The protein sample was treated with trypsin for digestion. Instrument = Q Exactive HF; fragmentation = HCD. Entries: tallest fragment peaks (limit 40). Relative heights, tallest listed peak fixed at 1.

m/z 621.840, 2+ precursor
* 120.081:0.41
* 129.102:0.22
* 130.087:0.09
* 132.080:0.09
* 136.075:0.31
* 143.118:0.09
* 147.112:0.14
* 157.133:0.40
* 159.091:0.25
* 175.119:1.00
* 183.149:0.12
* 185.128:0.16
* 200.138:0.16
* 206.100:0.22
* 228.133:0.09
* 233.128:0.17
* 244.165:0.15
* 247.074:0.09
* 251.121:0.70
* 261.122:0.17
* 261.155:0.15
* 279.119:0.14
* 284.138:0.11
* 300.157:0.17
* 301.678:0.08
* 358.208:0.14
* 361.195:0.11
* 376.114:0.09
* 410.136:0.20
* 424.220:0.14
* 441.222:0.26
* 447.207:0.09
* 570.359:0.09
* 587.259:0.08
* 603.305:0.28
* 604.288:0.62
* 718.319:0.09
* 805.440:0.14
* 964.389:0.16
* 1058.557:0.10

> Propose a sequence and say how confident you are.
* AIDMEIIVNPK, probability 99%

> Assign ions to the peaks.
  157.13 a2
  129.10 y1-H2O
  300.16 b3
  185.13 b2
  244.17 y2
  358.21 y3
  147.11 y1
  1058.56 y9
  130.09 y1-NH3
  570.36 y5

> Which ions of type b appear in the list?
b2 and b3.

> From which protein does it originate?
UTP--glucose-1-phosphate uridylyltransferase (Ugp2, Q91ZJ5), residues 347 to 357.